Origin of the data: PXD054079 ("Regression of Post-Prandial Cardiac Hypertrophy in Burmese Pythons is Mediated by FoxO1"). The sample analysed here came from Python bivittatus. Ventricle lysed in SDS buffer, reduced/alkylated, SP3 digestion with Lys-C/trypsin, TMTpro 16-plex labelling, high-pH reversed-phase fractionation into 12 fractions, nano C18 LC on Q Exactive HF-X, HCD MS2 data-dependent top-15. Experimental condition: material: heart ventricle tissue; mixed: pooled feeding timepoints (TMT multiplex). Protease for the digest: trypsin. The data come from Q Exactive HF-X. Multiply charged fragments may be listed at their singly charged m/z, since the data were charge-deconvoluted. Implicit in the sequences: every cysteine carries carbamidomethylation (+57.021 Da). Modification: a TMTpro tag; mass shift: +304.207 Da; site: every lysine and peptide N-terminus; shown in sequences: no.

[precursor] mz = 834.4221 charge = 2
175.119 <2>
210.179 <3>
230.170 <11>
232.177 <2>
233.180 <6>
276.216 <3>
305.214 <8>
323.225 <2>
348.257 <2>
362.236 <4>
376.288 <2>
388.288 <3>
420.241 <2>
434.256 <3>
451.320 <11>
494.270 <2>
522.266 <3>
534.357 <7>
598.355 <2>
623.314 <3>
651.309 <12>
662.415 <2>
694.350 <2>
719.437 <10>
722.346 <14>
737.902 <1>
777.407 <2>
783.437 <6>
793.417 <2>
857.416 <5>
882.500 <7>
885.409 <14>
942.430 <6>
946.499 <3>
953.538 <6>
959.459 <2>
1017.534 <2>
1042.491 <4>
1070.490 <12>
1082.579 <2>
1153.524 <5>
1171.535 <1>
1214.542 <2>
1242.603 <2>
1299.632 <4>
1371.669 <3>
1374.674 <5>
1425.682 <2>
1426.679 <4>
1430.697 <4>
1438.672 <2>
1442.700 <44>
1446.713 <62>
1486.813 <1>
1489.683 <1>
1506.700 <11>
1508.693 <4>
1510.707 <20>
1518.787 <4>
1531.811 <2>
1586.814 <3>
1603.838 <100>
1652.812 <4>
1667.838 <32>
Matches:
1. GCEAYGQM(+15.99)K [very high, 99%]
Modifications: oxidation on M8
Molecular formula: C58[13C]14H116N14[15N]4O22S2
Precursor mass error: -0.5 ppm
Matched intensity: 36%
Bond coverage: 8 of 8
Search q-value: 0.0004
Observed mass: 1666.830 Da
Order not shown by the fragments: none
Fragment assignments: 305.21 is tag ion, 362.24 is b1, 451.32 is y1, 494.27 is a2, 522.27 is b2, 534.36 is y2-CH4SO, 598.36 is y2, 623.31 is a3, 651.31 is b3, 662.42 is y3-CH4SO, 694.35 is a4, 719.44 is y4-CH4SO, 722.35 is b4, 783.44 is y4, 857.42 is a5, 882.50 is y5-CH4SO, 885.41 is b5, 942.43 is b6, 946.50 is y5, 953.54 is y6-CH4SO, 1017.53 is y6, 1042.49 is a7, 1070.49 is b7, 1082.58 is y7-CH4SO, 1153.52 is b8-CH4SO, 1242.60 is y8-CH4SO, 1667.84 is precursor